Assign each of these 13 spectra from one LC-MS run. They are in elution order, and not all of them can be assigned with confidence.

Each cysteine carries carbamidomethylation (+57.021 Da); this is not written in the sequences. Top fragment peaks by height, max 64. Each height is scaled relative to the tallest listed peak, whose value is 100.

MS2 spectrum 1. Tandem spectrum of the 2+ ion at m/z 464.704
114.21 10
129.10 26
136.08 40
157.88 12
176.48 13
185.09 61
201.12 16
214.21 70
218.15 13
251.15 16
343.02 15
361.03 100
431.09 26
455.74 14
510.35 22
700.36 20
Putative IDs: {"KCCEGFK": "about even"}
Assigned peaks: [(129.10, "y1-18")]

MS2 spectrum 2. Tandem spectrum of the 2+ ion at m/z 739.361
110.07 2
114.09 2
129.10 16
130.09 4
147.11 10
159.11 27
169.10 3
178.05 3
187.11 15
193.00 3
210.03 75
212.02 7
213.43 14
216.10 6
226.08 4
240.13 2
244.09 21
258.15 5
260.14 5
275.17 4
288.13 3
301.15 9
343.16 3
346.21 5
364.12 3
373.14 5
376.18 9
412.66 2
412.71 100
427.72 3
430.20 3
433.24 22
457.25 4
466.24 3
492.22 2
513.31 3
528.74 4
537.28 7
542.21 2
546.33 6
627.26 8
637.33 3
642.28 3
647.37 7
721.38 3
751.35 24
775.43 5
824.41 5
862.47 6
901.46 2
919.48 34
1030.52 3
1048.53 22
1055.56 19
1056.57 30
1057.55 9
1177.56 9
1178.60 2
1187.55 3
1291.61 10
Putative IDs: {"DQEASEEKKSAQK": "highly likely"}
Assigned peaks: [(129.10, "y1-18"), (130.09, "y1-17"), (147.11, "y1"), (216.10, "a2"), (226.08, "b2-18"), (244.09, "b2"), (258.15, "y2-17"), (275.17, "y2"), (346.21, "y3"), (373.14, "b3"), (433.24, "y4")]

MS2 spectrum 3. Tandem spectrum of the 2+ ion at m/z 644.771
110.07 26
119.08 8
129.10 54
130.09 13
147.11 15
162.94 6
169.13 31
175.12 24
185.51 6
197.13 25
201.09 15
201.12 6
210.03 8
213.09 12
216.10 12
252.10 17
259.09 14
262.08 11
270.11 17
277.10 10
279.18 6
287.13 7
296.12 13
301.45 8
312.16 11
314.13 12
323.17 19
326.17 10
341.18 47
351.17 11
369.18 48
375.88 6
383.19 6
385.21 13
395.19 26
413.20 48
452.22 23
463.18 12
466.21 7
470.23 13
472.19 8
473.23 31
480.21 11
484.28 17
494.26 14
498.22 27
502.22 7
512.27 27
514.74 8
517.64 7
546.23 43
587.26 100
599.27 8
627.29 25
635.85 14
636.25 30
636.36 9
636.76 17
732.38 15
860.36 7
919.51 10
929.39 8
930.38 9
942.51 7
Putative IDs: not identified

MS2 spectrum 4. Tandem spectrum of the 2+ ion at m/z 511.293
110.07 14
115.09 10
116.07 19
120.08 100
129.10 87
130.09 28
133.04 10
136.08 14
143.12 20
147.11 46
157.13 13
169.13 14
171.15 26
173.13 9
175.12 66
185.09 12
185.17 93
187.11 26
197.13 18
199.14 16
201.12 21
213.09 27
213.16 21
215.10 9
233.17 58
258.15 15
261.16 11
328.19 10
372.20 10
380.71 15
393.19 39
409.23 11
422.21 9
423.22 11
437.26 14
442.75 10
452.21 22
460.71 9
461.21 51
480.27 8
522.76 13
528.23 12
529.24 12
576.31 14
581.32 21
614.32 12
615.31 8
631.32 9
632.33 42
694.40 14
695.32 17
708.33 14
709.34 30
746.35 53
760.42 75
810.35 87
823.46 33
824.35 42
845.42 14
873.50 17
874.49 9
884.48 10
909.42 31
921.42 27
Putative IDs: {"VVELTAPHR": "highly likely"}
Assigned peaks: [(110.07, "imm. H"), (171.15, "a2"), (175.12, "y1"), (199.14, "b2"), (328.19, "b3"), (409.23, "y3"), (480.27, "y4"), (581.32, "y5"), (694.40, "y6")]

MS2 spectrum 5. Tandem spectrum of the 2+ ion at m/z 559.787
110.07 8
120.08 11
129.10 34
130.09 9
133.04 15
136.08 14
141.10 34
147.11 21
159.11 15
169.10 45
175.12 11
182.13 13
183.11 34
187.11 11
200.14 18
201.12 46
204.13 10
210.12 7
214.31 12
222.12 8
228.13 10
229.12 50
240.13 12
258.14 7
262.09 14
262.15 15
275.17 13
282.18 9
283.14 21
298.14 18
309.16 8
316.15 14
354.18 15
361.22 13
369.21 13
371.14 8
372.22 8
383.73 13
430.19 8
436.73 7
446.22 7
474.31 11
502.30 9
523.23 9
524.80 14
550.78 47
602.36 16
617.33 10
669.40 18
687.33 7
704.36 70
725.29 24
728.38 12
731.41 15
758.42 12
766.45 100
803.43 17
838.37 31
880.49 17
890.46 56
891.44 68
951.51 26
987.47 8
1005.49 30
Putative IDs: {"LDSVSDNLQK": "almost certain"}
Assigned peaks: [(129.10, "y1-18"), (130.09, "y1-17"), (147.11, "y1"), (201.12, "a2"), (229.12, "b2"), (258.14, "y2-17"), (275.17, "y2"), (298.14, "b3-18"), (316.15, "b3"), (430.19, "internal SDNL"), (436.73, "y8-18^2"), (502.30, "y4"), (550.78, "precursor-18^2"), (617.33, "y5"), (687.33, "y6-17"), (704.36, "y6"), (803.43, "y7"), (890.46, "y8"), (987.47, "y9-18"), (1005.49, "y9")]

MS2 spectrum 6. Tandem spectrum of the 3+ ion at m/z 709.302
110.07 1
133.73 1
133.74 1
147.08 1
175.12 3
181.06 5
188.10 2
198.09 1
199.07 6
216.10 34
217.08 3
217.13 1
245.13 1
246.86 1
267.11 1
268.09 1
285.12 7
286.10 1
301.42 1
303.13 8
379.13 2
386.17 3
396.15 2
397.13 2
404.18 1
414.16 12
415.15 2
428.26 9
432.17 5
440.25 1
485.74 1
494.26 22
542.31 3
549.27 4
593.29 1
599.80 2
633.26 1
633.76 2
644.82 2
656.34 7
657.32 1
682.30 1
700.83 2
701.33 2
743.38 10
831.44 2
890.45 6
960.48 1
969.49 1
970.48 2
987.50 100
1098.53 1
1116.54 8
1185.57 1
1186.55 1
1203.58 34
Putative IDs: no reliable match
Part of the spectrum fits: SQSEPFSNNPGVR, charge 2, m/z 709.84; its peaks: y1 175.12, b2 216.10, b3 303.13, y4 428.26, b4 432.17, y6 656.34, y7 743.38, y8 890.45, y9 987.50, y10 1116.54, y11 1203.58

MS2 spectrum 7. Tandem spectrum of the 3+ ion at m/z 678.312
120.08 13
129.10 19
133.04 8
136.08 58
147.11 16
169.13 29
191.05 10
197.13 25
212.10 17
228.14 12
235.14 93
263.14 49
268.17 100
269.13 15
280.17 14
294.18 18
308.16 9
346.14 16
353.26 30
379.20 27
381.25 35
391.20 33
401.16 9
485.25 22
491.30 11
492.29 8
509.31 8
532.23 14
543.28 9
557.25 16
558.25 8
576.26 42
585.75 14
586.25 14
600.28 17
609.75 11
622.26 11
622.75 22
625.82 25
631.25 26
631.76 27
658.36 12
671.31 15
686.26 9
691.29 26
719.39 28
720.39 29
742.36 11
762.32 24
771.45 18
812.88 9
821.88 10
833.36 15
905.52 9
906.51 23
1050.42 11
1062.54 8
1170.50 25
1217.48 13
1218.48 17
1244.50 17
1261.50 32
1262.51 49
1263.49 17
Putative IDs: not identified

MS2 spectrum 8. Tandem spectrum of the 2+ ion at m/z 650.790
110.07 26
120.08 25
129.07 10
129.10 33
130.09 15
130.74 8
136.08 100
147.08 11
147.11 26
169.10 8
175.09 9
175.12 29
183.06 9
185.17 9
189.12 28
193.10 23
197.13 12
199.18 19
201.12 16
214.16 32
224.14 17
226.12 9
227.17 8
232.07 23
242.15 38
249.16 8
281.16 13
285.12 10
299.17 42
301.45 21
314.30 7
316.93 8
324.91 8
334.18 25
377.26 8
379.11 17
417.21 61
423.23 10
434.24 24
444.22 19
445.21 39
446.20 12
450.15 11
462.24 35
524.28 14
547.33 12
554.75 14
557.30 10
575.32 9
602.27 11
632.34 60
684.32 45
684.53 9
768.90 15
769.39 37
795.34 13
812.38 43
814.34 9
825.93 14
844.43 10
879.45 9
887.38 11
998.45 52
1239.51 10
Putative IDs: {"SSQWQCTFTR": "almost certain"}
Assigned peaks: [(120.08, "imm. F"), (147.08, "a2"), (175.12, "y1"), (285.12, "b3-18"), (423.23, "y3"), (524.28, "y4"), (554.75, "y8-18^2"), (684.32, "y5"), (795.34, "y6-17"), (812.38, "y6"), (998.45, "y7")]

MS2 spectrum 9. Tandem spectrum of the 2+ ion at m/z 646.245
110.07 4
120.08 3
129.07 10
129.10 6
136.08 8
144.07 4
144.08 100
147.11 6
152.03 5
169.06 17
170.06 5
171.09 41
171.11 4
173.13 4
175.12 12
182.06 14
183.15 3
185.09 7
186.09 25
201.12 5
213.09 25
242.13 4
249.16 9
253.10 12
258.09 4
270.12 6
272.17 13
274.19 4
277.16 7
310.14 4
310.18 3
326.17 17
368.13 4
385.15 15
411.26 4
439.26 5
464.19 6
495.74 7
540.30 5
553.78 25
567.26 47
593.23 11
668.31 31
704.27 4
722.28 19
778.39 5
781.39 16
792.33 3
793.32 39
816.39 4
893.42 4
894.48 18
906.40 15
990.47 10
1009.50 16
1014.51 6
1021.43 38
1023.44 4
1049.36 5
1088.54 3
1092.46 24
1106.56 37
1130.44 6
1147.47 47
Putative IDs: no reliable match
Part of the spectrum fits: GQPDLLTPCYK, charge 2, m/z 646.32; its peaks: y1 147.11, b2 186.09, y2 310.18, y4 567.26, y5 668.31, y6 781.39, y7 894.48, y8 1009.50, y9 1106.56

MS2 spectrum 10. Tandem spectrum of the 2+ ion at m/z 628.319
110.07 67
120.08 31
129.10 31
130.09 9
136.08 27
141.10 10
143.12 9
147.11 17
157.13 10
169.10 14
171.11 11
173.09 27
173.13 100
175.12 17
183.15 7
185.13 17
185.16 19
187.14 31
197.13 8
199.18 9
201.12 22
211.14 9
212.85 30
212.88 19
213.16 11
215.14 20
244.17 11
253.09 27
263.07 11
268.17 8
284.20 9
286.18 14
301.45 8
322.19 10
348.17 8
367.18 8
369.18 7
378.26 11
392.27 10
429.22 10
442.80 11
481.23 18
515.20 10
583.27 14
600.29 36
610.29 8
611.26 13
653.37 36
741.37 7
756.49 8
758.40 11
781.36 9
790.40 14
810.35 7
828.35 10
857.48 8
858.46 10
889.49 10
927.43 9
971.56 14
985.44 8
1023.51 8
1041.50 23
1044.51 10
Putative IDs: {"TIFIEQSDFR": "about even"}
Assigned peaks: [(120.08, "imm. F"), (175.12, "y1"), (187.14, "a2"), (197.13, "b2-18"), (215.14, "b2"), (322.19, "y2"), (781.36, "y6"), (1041.50, "y8")]

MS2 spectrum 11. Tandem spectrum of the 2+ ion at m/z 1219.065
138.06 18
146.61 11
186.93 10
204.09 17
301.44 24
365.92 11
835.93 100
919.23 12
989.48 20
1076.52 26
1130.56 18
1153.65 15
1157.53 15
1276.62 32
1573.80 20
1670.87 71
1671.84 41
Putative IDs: {"SDEFGCAPPTVTVSPEESITASR": "about even"}
Assigned peaks: [(835.93, "y16^2"), (989.48, "y9"), (1076.52, "y10"), (1276.62, "y12"), (1573.80, "y15"), (1670.87, "y16")]

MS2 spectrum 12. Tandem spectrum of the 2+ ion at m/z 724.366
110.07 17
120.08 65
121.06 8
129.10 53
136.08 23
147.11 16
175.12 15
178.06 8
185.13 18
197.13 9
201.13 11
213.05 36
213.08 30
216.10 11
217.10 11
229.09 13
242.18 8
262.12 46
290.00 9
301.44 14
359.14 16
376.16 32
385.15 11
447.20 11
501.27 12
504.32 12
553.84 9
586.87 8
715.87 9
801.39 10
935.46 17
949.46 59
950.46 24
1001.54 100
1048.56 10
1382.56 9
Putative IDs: {"FNNAPGDDIMLLK": "highly likely"}
Assigned peaks: [(120.08, "imm. F"), (129.10, "y1-18"), (147.11, "y1"), (229.09, "internal NN"), (262.12, "b2"), (359.14, "b3-17"), (376.16, "b3"), (447.20, "b4"), (501.27, "y9^2"), (504.32, "y4"), (1001.54, "y9")]

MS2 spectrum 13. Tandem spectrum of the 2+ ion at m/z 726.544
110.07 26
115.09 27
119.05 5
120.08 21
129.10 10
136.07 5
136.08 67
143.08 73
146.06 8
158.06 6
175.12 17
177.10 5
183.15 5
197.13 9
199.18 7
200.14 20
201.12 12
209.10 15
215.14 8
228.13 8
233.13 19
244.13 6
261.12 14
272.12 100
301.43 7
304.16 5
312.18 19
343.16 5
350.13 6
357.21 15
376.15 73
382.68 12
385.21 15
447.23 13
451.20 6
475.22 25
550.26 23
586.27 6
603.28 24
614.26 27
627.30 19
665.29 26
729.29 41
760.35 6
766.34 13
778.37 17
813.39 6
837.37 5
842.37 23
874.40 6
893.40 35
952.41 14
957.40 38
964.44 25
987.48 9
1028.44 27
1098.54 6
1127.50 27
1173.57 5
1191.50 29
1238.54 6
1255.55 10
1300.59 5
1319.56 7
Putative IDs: no reliable match

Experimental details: The sample was taken from Danio rerio. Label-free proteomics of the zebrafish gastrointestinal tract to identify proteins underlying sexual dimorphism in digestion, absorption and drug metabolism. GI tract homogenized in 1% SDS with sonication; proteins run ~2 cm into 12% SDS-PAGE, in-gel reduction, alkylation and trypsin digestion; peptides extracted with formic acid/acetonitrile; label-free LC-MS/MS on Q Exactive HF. Sample conditions: material: gastrointestinal tract. Protease: trypsin. MS instrument: Q Exactive HF | fragmentation: HCD.